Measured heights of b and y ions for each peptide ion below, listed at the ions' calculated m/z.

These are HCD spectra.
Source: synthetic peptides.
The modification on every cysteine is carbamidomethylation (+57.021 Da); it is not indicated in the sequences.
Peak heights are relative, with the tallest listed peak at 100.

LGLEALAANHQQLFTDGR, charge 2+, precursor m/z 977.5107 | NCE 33
171.113 13 b2
175.119 9 y1
232.140 63 y2
284.197 13 b3
347.167 6 y3
413.239 7 b4
448.215 10 y4
484.277 20 b5
551.275 3 y9^2
595.283 15 y5
597.361 3 b6
608.297 2 y10^2
643.815 2 y11^2
668.398 3 b7
679.334 10 y12^2
708.367 12 y6
735.876 4 y13^2
739.435 1 b8
771.395 5 y14^2
836.426 19 y7
964.485 20 y8
990.537 5 b10
1101.544 24 y9
1118.595 4 b11
1215.587 30 y10
1246.654 3 b12
1286.624 39 y11
1357.661 100 y12
1470.745 16 y13
1541.782 10 y14
1670.824 3 y15
1722.881 2 b16

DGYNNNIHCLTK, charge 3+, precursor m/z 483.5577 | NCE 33
147.113 100 y1
173.056 18 b2
248.160 31 y2
329.671 5 y5^2
336.119 6 b3
361.245 12 y3
443.234 23 y7^2
500.256 14 y8^2
521.275 51 y4
557.277 21 y9^2
638.809 5 y10^2
658.334 74 y5
771.418 30 y6
885.461 22 y7
999.504 11 y8

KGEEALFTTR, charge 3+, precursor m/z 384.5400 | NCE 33
158.087 1 b3^2
175.119 50 y1
186.124 7 b2
189.111 1 y3^2
262.645 2 y4^2
276.167 27 y2
315.166 10 b3
377.214 98 y3
388.203 1 b7^2
444.209 23 b4
489.251 4 b9^2
515.246 46 b5
524.283 100 y4
628.330 16 b6
637.367 9 y5
708.404 1 y6
775.398 1 b7

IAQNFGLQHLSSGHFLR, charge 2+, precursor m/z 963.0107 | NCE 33
175.119 49 y1
185.128 10 b2
288.203 18 y2
313.187 24 b3
427.230 11 b4
435.271 14 y3
527.283 10 y9^2
572.330 14 y4
574.298 12 b5
629.352 17 y5
631.320 5 b6
676.365 12 y12^2
716.384 30 y6
744.404 5 b7
749.899 14 y13^2
803.416 91 y7
806.921 9 y14^2
870.950 9 y15^2
906.469 33 y16^2
916.500 71 y8
1009.521 14 b9
1053.559 100 y9
1122.605 8 b10
1181.617 62 y10
1294.702 25 y11
1296.670 6 b12
1351.723 66 y12
1498.791 24 y13
1612.834 21 y14

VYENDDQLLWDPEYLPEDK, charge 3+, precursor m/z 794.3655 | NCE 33
147.113 9 y1
262.140 20 y2
263.139 8 b2
392.182 3 b3
488.235 100 y4
495.743 24 y8^2
601.319 17 y5
621.251 5 b5
736.278 6 b6
764.383 18 y6
864.337 9 b7
893.425 9 y7
977.421 11 b8
990.478 59 y8
1090.505 4 b9
1105.505 13 y9
1291.584 6 y10

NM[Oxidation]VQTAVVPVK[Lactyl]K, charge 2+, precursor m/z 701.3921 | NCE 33
147.113 22 y1
262.086 65 b2
347.229 25 y2
361.154 19 b3
543.350 100 y4
590.260 3 b5
642.419 19 y5
741.487 9 y6
812.524 17 y7
913.572 21 y8
1041.630 11 y9
1140.699 13 y10

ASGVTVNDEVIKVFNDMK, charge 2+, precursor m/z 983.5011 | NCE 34
147.113 10 y1
278.153 26 y2
315.166 29 b4
393.180 13 y3
507.223 37 y4
654.292 100 y5
753.360 71 y6
1222.650 46 y10
1337.677 39 y11

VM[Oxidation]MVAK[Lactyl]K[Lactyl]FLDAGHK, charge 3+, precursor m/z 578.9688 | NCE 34
147.113 14 y1
247.111 34 b2
284.172 20 y2
320.674 4 y6^2
341.193 21 y3
378.152 46 b3
394.208 6 y7^2
412.230 58 y4
477.220 18 b4
494.267 3 y8^2
527.257 66 y5
548.257 21 b5
594.325 13 y9^2
629.843 11 y10^2
640.341 66 y6
679.377 9 y11^2
748.373 25 b6
787.410 100 y7
818.415 4 y13^2
948.489 5 b7
987.526 56 y8
1187.642 17 y9
1258.679 34 y10
1357.747 9 y11

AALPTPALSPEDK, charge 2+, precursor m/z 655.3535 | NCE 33
143.081 11 b2
147.113 6 y1
256.166 10 b3
262.140 10 y2
428.724 62 y8^2
479.248 8 y9^2
488.235 39 y4
527.774 9 y10^2
575.267 24 y5
584.316 3 y11^2
688.351 18 y6
759.388 15 y7
856.441 100 y8
957.489 16 y9
1054.542 60 y10

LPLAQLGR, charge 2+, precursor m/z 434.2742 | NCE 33
175.119 12 y1
211.144 31 b2
232.140 7 y2
324.228 1 b3
345.224 8 y3
377.732 40 y7^2
473.283 17 y4
544.320 100 y5
657.404 84 y6
754.457 35 y7

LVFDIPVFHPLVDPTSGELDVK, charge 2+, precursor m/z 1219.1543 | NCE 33
147.113 24 y1
213.160 92 b2
246.181 51 y2
475.255 79 b4
588.339 34 b5
945.489 95 y9
1369.721 100 y13

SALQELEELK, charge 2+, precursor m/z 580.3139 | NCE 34
147.113 23 y1
159.076 49 b2
260.197 34 y2
272.160 19 b3
316.187 2 y5^2
389.239 22 y3
400.219 3 b4
444.737 4 y7^2
501.279 4 y8^2
518.282 27 y4
529.262 4 b5
631.366 42 y5
760.409 100 y6
771.388 1 b7
888.467 67 y7
1001.551 37 y8
1072.589 3 y9

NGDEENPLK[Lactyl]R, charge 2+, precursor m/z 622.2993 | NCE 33
172.072 29 b2
175.119 36 y1
287.099 14 b3
375.235 18 y2
416.141 7 b4
488.319 7 y3
545.184 3 b5
585.372 100 y4
659.227 2 b6
699.415 59 y5
828.457 37 y6
957.500 31 y7
1072.527 17 y8
1129.548 10 y9

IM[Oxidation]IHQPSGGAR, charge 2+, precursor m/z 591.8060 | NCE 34
175.119 6 y1
261.127 22 b2
303.178 1 y3
360.199 2 y4
374.211 6 b3
405.204 26 y8^2
447.231 4 y5
461.746 7 y9^2
511.270 9 b4
535.264 10 y10^2
544.284 100 y6
639.328 8 b5
672.342 44 y7
809.401 41 y8
922.485 24 y9
1008.493 1 b10
1069.521 1 y10